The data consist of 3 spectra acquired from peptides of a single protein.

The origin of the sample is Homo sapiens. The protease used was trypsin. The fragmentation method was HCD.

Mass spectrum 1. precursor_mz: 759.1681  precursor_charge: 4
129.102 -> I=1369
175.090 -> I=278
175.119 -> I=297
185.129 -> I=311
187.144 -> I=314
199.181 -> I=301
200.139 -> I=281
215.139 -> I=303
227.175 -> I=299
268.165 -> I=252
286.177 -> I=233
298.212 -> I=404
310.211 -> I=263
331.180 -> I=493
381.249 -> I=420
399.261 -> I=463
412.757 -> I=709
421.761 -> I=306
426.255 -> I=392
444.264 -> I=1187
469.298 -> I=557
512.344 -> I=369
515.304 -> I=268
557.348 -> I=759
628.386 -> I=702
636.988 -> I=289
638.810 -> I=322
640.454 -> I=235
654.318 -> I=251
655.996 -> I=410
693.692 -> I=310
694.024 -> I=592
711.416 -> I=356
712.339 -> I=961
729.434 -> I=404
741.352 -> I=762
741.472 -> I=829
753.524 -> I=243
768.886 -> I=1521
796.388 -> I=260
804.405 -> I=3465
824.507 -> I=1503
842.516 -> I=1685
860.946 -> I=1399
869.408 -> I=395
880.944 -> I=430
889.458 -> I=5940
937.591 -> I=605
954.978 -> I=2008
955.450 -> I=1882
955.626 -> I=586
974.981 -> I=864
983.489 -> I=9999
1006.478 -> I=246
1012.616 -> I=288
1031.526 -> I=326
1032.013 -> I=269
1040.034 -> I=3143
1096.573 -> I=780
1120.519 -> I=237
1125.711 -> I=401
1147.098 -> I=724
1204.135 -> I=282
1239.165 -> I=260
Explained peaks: 175.12 is y1 +R; 654.32 is y5; 741.35 is y6 +S; 869.41 is y7 +Q; 1006.48 is y8 +H; 1120.52 is y9 +N; 638.81 is y10^2 +R; 712.34 is y11^2 +F; 768.89 is y12^2 +L; 804.41 is y13^2 +A; 860.95 is y14^2 +L; 889.46 is y15^2 +G; 954.98 is y16^2 +M; 636.99 is y16^3; 983.49 is y17^2 +G; 656.00 is y17^3; 1040.03 is y18^2 +L; 693.69 is y18^3; 1096.57 is y19^2 +L; 1147.10 is y20^2 +T; 1239.17 is y22^2 +AL; 331.18 is b3 +MAK; 444.26 is b4 +L; 557.35 is b5 +I; 628.39 is b6 +A; 741.47 is b7 +L; 842.52 is b8 +T; 421.76 is b8^2; 1125.71 is b11 +LLG; 880.94 is y15-NH3^2; 974.98 is y17-NH3^2; 1031.53 is y18-NH3^2; 426.26 is b4-H2O; 824.51 is b8-H2O; 412.76 is b8-H2O^2; 937.59 is b9-H2O; 469.30 is b9-H2O^2; 175.09 is a2; 185.13 is int. IA; 187.14 is int. LT-CO; 199.18 is int. LI-CO; 200.14 is int. AK; 215.14 is int. LT; 227.18 is int. LI; 268.17 is int. ALT-H2O; 286.18 is int. ALT; 298.21 is int. LIA; 399.26 is int. IALT; 694.02 is y18^3 M+1
Possible identities:
1. MAKLIALTLLGMGLALFRNHQSSYQTR - 99%

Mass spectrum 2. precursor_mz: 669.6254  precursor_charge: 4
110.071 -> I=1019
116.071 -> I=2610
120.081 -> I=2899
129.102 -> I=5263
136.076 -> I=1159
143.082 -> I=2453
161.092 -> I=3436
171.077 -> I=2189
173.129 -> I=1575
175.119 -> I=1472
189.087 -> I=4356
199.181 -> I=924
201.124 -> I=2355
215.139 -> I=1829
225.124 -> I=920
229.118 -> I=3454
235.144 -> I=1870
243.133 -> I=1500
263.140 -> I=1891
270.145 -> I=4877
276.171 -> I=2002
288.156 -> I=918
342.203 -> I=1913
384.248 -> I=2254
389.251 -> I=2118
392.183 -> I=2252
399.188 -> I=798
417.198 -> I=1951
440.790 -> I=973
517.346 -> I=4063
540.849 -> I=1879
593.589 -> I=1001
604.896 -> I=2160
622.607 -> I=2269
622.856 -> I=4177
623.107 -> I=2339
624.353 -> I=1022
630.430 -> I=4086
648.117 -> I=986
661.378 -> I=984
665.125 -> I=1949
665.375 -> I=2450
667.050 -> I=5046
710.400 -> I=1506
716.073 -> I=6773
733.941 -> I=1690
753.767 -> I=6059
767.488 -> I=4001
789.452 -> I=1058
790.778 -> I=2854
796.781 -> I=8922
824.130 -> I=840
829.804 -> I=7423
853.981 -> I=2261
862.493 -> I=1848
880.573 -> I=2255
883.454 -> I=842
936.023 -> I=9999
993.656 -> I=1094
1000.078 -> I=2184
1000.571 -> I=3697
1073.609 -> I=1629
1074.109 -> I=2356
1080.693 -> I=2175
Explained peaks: 175.12 is y1 +R; 389.25 is y3 +TI; 517.35 is y4 +K; 630.43 is y5 +L; 767.49 is y6 +H; 384.25 is y6^2; 880.57 is y7 +L; 440.79 is y7^2; 993.66 is y8 +L; 1080.69 is y9 +S; 540.85 is y9^2; 604.90 is y10^2 +K; 733.94 is y12^2 +EE; 862.49 is y14^2 +QE; 936.02 is y15^2 +F; 624.35 is y15^3; 1000.08 is y16^2 +K; 667.05 is y16^3; 1073.61 is y17^2 +F; 716.07 is y17^3; 753.77 is y18^3 +L; 796.78 is y19^3 +E; 829.80 is y20^3 +V; 622.61 is y20^4; 189.09 is b2 +ST; 288.16 is b3 +V; 417.20 is b4 +E; 789.45 is y13-H2O^2; 853.98 is y14-NH3^2; 171.08 is b2-H2O; 270.15 is b3-H2O; 399.19 is b4-H2O; 161.09 is a2; 665.13 is parent-H2O^4; 665.38 is parent-NH3^4; 173.13 is int. TV-CO; 201.12 is int. TV; 215.14 is int. TI; 225.12 is int. EL-H2O; 229.12 is int. VE; 243.13 is int. EL; 276.17 is int. FK; 342.20 is int. VEL; 110.07 is immonium H; 120.08 is immonium F; 622.86 is y20^4 M+1; 623.11 is y20^4 M+2; 1000.57 is y16^2 M+1; 1074.11 is y17^2 M+1
Possible identities:
1. STVELFKFQEEEKSLLHLKTIR - 99%

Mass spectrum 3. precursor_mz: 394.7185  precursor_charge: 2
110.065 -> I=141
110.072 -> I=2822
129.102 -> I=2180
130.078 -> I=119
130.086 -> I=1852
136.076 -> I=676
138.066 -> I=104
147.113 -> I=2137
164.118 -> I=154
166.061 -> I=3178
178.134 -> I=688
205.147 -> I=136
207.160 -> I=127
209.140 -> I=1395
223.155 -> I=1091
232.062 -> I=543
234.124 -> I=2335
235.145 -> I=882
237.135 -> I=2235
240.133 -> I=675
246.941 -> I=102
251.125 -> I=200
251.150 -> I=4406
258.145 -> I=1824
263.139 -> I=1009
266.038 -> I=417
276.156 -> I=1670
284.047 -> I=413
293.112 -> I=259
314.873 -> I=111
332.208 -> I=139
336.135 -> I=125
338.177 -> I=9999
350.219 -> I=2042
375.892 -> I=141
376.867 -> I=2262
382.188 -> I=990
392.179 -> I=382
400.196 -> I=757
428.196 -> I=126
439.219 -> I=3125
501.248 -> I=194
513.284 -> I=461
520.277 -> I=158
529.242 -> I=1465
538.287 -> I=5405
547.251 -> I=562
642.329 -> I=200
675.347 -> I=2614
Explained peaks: 147.11 is y1 +K; 276.16 is y2 +E; 439.22 is y3 +Y; 538.29 is y4 +V; 675.35 is y5 +H; 338.18 is y5^2; 251.15 is b2 +IH; 350.22 is b3 +V; 513.28 is b4 +Y; 642.33 is b5 +E; 129.10 is y1-H2O; 130.09 is y1-NH3; 258.15 is y2-H2O; 520.28 is y4-H2O; 332.21 is b3-H2O; 223.16 is a2; 209.14 is int. HV-CO; 235.15 is int. VY-CO; 237.14 is int. HV; 263.14 is int. VY; 293.11 is int. YE; 392.18 is int. VYE; 400.20 is int. HVY; 529.24 is int. HVYE; 110.07 is immonium H; 136.08 is immonium Y
Possible identities:
1. IHVYEK - 99%

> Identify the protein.
Serum paraoxonase/arylesterase 1 (PON1, P27169).

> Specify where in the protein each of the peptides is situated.
MAKLIALTLLGMGLALFRNHQSSYQTR (1-27), STVELFKFQEEEKSLLHLKTIR (139-160), IHVYEK (245-250).

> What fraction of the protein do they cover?
Covered residues: 55/355 (15%).